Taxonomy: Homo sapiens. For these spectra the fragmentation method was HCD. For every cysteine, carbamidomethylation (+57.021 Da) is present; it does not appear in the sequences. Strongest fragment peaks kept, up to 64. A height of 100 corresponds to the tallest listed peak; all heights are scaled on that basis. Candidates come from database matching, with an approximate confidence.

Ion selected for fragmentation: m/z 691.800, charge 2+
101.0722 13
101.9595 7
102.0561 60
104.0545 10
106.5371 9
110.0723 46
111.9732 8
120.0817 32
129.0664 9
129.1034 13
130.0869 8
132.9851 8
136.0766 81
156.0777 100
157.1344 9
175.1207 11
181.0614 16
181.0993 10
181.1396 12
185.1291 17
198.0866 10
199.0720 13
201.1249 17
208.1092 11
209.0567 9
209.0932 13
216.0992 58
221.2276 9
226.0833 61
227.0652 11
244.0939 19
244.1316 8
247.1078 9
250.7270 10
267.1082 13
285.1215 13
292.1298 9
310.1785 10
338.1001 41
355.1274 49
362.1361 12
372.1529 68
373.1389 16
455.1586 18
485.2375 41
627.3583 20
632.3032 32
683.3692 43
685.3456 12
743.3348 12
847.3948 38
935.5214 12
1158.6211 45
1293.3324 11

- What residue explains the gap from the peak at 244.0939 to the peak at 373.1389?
  The gap equals 129.0450 and corresponds to glutamate (E), which has a residue mass of 129.0426.

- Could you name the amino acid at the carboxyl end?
  H = histidine.

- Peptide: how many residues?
  Its length is 11 residues.

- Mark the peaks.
  156.0777 y1; 136.0766 imm(Y); 372.1529 y3; 226.0833 b2-H2O; 102.0561 a1; 216.0992 a2; 355.1274 b3-H2O; 110.0723 imm(H); 485.2375 y4; 847.3948 y7; 632.3032 y5; 120.0817 imm(F); 244.0939 b2; 201.1249 internal LS; 373.1389 b3; 101.0722 imm(Q); 267.1082 y2-H2O; 285.1215 y2; 743.3348 y6-NH3; 227.0652 b2-NH3

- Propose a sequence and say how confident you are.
    ENEYSQFLSEH - 99%

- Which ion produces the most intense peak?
  Assignment for m/z 156.0777: y1, i.e. the last residue (H), charge 1+.

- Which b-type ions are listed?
  b2 and b3.

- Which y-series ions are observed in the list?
  y1, y2, y3, y4, y5 and y7.

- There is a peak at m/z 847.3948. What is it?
  m/z 847.3948, ion y7, the last 7 residues (SQFLSEH), charge 1+.